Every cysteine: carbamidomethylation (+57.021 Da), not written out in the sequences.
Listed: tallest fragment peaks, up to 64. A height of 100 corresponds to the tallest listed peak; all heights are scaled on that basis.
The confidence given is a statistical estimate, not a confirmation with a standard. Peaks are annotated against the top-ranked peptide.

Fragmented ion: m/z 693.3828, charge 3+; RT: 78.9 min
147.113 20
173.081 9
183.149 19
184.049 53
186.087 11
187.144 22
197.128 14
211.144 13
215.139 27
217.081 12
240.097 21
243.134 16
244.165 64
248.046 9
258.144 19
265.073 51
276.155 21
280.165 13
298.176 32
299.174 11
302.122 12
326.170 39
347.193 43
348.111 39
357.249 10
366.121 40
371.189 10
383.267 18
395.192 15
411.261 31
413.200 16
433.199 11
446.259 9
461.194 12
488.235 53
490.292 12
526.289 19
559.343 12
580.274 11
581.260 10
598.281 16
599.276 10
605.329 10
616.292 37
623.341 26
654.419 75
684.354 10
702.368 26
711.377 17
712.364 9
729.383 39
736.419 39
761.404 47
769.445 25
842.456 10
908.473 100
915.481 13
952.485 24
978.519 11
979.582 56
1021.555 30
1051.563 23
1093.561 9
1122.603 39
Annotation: 147.113: y1; 187.144: a2; 197.128: b2-H2O; 215.139: b2; 244.165: y2; 280.165: internal-PSL-H2O; 298.176: internal-PSL; 299.174: internal-GQI; 326.170: internal-PLD; 357.249: y3; 371.189: internal-LEQ; 411.261: internal-PSLI; 413.200: b4-H2O; 488.235: b5; 490.292: y9++; 598.281: b6-H2O; 616.292: b6; 623.341: internal-PLDPSL; 654.419: y6; 729.383: b7; 769.445: y7; 842.456: b8; 979.582: y9
Putative peptide: ITSEGQILEQPLDPSLIPK (prob. 0.99)
Elemental formula: C93H156N22O31; Monoisotopic mass: 2077.1307 Da; Mass error: -2.0 ppm; Protein: Coiled-coil domain-containing protein 80 (CCDC80, Q76M96); Protein positions: 203-221; Organism: Homo sapiens; Precursor neutral mass: 2077.127 Da; Residues whose order the peaks leave open: I1-T2, S3-G5, E9-Q10, P11-L12, P14-L16

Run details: Sampled organism(s): Homo sapiens. Sample details: material: aortic valve leaflet; extract: 4 M guanidine hydrochloride extract (core matrisome), deglycosylated. Digestion was done with trypsin. Spectra were recorded on Q Exactive HF using HCD fragmentation.